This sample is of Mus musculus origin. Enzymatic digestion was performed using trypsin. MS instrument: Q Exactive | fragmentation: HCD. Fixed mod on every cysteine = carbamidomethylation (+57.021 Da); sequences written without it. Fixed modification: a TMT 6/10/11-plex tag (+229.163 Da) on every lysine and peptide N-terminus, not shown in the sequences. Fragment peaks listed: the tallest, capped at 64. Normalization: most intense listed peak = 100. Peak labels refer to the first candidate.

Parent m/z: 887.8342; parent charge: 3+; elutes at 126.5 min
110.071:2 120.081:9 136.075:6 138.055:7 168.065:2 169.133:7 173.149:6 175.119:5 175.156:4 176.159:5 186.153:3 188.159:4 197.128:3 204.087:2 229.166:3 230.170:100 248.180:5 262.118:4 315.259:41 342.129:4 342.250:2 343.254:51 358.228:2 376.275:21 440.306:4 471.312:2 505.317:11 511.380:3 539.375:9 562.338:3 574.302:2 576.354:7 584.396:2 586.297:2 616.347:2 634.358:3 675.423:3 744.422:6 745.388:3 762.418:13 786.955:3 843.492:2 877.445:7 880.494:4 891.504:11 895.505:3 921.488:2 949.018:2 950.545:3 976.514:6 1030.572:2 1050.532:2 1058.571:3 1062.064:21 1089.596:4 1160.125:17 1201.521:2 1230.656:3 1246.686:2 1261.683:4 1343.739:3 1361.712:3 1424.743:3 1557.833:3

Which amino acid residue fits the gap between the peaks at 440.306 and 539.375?
The interval measures 99.069 and matches valine (V), residue mass 99.068.

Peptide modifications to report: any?
No modifications to list.

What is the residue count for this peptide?
It has 17 residues.

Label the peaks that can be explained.
y_1: 376.275
y_2: 505.317
y_3: 634.358
y_4: 762.418
y_5: 877.445
y_6: 976.514
y_7: 1089.596
y_9: 1261.683
y_10: 1424.743
y_11(2+): 891.504
y_12(2+): 949.018
y_14(2+): 1062.064
y_16(2+): 1160.125
b_1: 343.254
b_2: 440.306
b_3: 539.375
b_6: 880.494
b_10(2+): 786.955
b_11(2+): 843.492
b_13(2+): 950.545
y_3-H2O: 616.347
y_4-NH3: 745.388
a_1: 315.259
a_3: 511.380
int(PV-CO): 169.133
int(PV): 197.128
int(PED): 342.129
int(PVPEDK): 895.505
immonium Y: 136.075
whole tag: 230.170

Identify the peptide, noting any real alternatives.
IPVPEDKYTALVDQEEK (near certain, 99%)

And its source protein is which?
ATP synthase peripheral stalk subunit d, mitochondrial (Atp5pd, Q9DCX2), residues 79 to 95.

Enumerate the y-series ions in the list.
y1, y2, y3, y4, y5, y6, y7, y9, y10, y11, y12, y14 and y16.

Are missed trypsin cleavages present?
The number of missed sites is 1: after K7.